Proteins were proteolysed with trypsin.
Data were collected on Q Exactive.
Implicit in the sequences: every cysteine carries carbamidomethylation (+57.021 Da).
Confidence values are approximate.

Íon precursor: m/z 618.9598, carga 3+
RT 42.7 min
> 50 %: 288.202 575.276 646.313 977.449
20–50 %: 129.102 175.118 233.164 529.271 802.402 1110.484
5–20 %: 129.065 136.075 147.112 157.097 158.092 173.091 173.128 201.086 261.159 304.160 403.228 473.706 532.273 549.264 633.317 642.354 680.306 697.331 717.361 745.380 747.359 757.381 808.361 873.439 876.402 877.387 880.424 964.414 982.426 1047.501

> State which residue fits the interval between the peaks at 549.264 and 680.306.
The spacing comes out at 131.042. That corresponds to methionine (M), residue mass 131.040.

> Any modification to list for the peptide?
No, none.

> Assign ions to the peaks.
y1 175.12 | y2 288.20 | y3 403.23 | y5 575.28 | y6 646.31 | y7 745.38 | y8 802.40 | y9 873.44 | y11 1047.50 | b4 549.26 | b5 680.31 | b6 808.36 | b8 982.43 | b10 1110.48 | y1-NH3 158.09 | b7-H2O 877.39 | b8-H2O 964.41 | AG internal 129.07 | GV-CO internal 129.10 | GV internal 157.10 | Imm-Y 136.08

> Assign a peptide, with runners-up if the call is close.
KYQEMQSSAGVAGDDLR, high, 99%